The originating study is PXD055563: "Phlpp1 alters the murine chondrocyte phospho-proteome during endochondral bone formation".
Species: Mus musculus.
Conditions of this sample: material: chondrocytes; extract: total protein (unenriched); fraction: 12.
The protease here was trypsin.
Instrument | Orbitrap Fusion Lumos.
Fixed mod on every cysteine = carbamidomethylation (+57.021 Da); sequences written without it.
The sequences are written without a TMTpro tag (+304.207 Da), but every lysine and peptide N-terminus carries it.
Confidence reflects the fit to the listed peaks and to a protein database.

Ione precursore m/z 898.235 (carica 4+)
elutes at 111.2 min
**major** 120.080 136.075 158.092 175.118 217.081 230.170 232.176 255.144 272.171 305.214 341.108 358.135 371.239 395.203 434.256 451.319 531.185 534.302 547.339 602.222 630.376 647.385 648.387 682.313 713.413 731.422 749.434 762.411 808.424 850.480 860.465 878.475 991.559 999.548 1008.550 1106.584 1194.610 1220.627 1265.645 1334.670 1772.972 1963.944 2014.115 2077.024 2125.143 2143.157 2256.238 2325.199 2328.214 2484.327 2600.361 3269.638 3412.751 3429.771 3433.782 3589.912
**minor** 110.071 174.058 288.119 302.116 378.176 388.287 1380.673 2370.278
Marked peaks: {"y1": 175.12, "y12": 1772.97, "y14": 2014.12, "y15": 2143.16, "y16": 2256.24, "y17": 2370.28, "y18": 2484.33, "b1": 434.26, "b2": 547.34, "b3": 648.39, "b4": 749.43, "b5": 878.48, "b6": 991.56, "b7": 1106.58, "b8": 1220.63, "b9": 1334.67, "y1-NH3": 158.09, "y15-H2O": 2125.14, "b3-H2O": 630.38, "b4-H2O": 731.42, "b5-H2O": 860.47, "a5": 850.48, "prec": 3589.91, "int(SE)": 217.08, "imm Y": 136.08, "intact tag": 305.21}
Peptide candidates:
1. ELTTEIDNNIEQISSYKSEITELRR: 0.99
Intensity explained: 51% | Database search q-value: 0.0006 | Organism: Homo sapiens | Observed mass: 3588.911 Da